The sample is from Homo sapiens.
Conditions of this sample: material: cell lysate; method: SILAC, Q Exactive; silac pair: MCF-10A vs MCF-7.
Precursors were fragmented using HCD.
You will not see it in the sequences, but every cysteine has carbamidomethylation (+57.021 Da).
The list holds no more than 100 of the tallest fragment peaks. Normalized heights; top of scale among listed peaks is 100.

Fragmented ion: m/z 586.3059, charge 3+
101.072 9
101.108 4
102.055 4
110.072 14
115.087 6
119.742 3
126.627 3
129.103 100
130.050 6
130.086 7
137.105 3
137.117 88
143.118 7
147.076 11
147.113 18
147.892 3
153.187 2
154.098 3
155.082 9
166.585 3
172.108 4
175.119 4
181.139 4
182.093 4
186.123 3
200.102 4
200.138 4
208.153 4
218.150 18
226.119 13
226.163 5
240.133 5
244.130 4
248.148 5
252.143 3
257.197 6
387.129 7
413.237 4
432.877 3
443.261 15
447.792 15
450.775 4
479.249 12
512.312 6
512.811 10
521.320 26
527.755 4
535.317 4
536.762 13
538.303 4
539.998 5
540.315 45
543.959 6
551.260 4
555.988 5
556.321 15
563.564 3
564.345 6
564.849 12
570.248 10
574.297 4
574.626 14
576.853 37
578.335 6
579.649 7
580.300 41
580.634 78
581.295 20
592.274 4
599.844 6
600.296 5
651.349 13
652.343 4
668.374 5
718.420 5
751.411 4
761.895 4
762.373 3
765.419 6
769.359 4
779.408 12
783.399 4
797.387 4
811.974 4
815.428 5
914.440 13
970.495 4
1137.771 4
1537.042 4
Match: QAGSKDKKMDQPPQAK, 99%
PTMs: none
Calculated mass: 1755.8938 Da
Share of listed intensity explained: 47%
Neutral mass: 1755.896 Da
Stretches of unproven order: Q1-A2, G3-K8, P13-Q14
Matched peaks: a1 at 101.072; immonium K at 101.108; y1-H2O at 129.103; y1-NH3 at 130.086; y1 at 147.113; a2 at 172.108; b2-H2O at 182.093; b2 at 200.102; y2-H2O at 200.138; y2 at 218.150; b8-H2O 2+ at 413.237; y4 at 443.261; b9-NH3 2+ at 479.249; b10-NH3 2+ at 536.762; y5 at 540.315; b6-NH3 at 570.248; parent-H2O 3+ at 580.300; parent-NH3 3+ at 580.634; b11-H2O 2+ at 600.296; y6-NH3 at 651.349; y6 at 668.374; y14 2+ at 779.408; y7 at 783.399; b15-NH3 2+ at 797.387; y8 at 914.440